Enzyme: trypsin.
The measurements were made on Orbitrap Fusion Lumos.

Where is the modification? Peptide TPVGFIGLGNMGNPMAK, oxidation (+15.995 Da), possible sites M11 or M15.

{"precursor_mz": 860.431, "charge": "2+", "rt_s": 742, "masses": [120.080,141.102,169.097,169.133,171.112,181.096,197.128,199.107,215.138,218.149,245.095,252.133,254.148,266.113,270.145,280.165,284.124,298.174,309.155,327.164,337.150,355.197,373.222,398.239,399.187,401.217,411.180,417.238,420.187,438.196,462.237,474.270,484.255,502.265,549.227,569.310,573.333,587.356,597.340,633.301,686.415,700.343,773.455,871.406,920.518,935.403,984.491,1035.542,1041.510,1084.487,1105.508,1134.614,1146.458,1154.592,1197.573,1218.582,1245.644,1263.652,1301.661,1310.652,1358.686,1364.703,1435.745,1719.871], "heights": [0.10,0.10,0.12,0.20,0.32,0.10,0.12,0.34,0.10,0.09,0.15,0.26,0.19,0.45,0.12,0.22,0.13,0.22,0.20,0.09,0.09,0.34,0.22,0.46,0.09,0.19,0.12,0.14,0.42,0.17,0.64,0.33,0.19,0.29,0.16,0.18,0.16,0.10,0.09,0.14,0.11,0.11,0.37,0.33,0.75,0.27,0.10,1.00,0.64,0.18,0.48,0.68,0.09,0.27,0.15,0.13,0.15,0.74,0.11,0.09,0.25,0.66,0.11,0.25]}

Answer: M15 (TPVGFIGLGNMGNPM(ox)AK). Placement on M15 fits y4 at 462.237 and y6 at 633.301; placement on M11 does not.

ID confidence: 0.99
Peak labels: 120.080 = immonium F, 171.112 = a2, 181.096 = b2-H2O, 199.107 = b2, 218.149 = y2, 254.148 = int. PVG, 280.165 = b3-H2O, 298.174 = b3, 355.197 = b4, 398.239 = y4-CH4SO, 401.217 = int. PVGF, 462.237 = y4, 474.270 = a5, 484.255 = b5-H2O, 502.265 = b5, 597.340 = b6-H2O, 633.301 = y6, 700.343 = y7-CH4SO, 871.406 = y9-CH4SO, 935.403 = y9, 984.491 = y10-CH4SO, 1041.510 = y11-CH4SO, 1105.508 = y11, 1154.592 = y12-CH4SO, 1218.582 = y12, 1301.661 = y13-CH4SO, 1358.686 = y14-CH4SO